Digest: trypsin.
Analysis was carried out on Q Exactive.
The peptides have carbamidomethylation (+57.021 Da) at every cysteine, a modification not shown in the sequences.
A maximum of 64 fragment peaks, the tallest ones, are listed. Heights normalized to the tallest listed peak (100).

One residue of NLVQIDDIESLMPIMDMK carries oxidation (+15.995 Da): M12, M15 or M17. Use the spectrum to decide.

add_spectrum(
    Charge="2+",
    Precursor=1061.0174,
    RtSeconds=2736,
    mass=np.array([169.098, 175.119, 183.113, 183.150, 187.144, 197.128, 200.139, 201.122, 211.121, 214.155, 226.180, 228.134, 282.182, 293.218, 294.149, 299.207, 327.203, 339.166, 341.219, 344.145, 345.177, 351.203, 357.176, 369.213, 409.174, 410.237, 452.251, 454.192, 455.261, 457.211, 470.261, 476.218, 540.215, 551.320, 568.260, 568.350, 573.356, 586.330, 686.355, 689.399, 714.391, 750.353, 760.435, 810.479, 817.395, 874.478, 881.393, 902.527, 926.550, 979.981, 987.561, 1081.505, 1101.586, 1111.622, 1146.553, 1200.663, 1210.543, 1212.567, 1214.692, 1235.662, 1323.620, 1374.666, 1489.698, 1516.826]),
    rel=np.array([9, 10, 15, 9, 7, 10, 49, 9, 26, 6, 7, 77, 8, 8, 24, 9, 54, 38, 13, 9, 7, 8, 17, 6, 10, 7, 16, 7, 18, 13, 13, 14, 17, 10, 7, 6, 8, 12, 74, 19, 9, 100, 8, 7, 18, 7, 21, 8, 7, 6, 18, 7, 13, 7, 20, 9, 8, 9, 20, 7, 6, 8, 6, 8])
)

On the basis of y2 at 294.149 and y3 at 409.174, the site that fits is M17, not M15. The site that agrees with y2 at 294.149, y4 at 540.215 and y6 at 750.353 is M17 and not M12. site: M17 | peptide: NLVQIDDIESLMPIMDM(+15.99)K.

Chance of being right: 99%
Peak annotations: 294.149: y2, 409.174: y3, 540.215: y4, 750.353: y6, 881.393: y7, 1081.505: y9, 1210.543: y10, 228.134: b2, 327.203: b3, 455.261: b4, 568.350: b5, 345.177: y3-CH4SO, 476.218: y4-CH4SO, 686.355: y6-CH4SO, 817.395: y7-CH4SO, 1146.553: y10-CH4SO, 1374.666: y12-CH4SO, 1489.698: y13-CH4SO, 551.320: b5-NH3, 200.139: a2, 299.207: a3, 183.113: int SL-H2O, 201.122: int SL, 341.219: int LVQ, 344.145: int IDD, 357.176: int QID, 457.211: int PIMD